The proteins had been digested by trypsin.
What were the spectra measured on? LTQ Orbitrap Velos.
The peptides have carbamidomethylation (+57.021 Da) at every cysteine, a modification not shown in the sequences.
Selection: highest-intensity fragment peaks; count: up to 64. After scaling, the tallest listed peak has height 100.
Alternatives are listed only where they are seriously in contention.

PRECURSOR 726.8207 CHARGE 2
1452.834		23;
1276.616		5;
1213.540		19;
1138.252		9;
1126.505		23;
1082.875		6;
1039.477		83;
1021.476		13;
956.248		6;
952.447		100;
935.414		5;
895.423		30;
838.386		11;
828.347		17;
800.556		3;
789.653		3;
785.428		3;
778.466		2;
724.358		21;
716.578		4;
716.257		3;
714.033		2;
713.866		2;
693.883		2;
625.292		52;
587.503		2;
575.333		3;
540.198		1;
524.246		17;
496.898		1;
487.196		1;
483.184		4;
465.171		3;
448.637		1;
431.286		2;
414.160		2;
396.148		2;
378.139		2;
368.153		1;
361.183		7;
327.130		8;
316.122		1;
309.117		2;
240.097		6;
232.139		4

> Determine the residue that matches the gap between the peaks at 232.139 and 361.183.
Delta = 129.044; match: glutamate (E) (residue mass 129.043).

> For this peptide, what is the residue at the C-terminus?
R, arginine.

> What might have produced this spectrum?
[-17.0265]-QQSSSGGNVTYEGR
Confidence in the match: 99%

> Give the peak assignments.
232.14 -> y2 +GR; 361.18 -> y3 +E; 524.25 -> y4 +Y; 625.29 -> y5 +T; 724.36 -> y6 +V; 895.42 -> y8 +GN; 952.45 -> y9 +G; 1039.48 -> y10 +S; 1126.51 -> y11 +S; 1213.54 -> y12 +S; 240.10 -> b2 +[-17.0265]-QQ; 327.13 -> b3 +S; 414.16 -> b4 +S; 828.35 -> b9; 935.41 -> y9-NH3; 1021.48 -> y10-H2O; 309.12 -> b3-H2O; 396.15 -> b4-H2O; 483.18 -> b5-H2O; 540.20 -> b6-H2O; 316.12 -> SGGN internal